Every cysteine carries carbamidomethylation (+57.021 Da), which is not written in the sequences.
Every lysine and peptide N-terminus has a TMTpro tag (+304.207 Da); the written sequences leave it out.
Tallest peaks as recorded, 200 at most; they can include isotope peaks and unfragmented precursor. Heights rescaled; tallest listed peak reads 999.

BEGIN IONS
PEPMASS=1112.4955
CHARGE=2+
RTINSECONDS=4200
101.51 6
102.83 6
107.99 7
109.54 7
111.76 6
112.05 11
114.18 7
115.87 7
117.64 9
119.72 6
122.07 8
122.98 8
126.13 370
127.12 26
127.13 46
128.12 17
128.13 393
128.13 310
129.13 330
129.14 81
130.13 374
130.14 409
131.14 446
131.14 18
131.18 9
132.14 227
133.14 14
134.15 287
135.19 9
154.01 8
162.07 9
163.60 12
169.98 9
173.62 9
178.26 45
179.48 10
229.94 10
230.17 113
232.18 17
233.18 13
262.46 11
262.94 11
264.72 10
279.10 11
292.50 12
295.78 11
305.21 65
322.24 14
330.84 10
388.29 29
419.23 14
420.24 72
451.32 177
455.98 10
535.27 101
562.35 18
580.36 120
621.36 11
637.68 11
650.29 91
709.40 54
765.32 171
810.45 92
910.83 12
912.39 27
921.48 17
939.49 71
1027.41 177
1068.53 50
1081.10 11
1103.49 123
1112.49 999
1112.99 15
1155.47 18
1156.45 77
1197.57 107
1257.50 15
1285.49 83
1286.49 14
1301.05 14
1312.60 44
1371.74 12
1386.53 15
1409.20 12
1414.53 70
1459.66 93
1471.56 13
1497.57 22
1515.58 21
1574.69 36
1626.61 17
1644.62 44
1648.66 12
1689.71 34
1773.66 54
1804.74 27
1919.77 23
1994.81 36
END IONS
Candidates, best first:
#1 DDDDFDEEETEEK: very strong
Chemical formula: C80[13C]14H140N16[15N]4O41; Monoisotopic mass: 2222.9836 Da; Explained intensity: 91%; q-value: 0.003; Precursor neutral mass: 2222.976 Da; Cleavage: one end was not made by the enzyme
Interpreted peaks:
1112.49  precursor 2+
131.14  tag reporter
130.14  tag reporter
128.13  tag reporter
130.13  tag reporter
126.13  tag reporter
129.13  tag reporter
128.13  tag reporter
134.15  tag reporter
132.14  tag reporter
1027.41  b6
451.32  y1
765.32  b4
1103.49  precursor-H2O 2+
580.36  y2
1197.57  y7
535.27  b2
1459.66  y9
810.45  y4
650.29  b3
1285.49  b8
129.14  tag reporter
1156.45  b7
420.24  b1
939.49  y5
1414.53  b9
305.21  tag ion
709.40  y3
1773.66  b12
1068.53  y6
127.13  tag reporter
1644.62  b11
1312.60  y8
1574.69  y10
1689.71  y11
1804.74  y12
912.39  b5
127.12  tag reporter
1497.57  b10-H2O
1515.58  b10
562.35  y2-H2O
131.14  tag reporter
128.12  tag reporter
1626.61  b11-H2O
921.48  y5-H2O
1257.50  a8
1386.53  a9
1112.99  precursor 2+ isotope
133.14  tag reporter
1286.49  b8 isotope

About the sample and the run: Cleavage enzyme: trypsin. How were the ions fragmented? By HCD.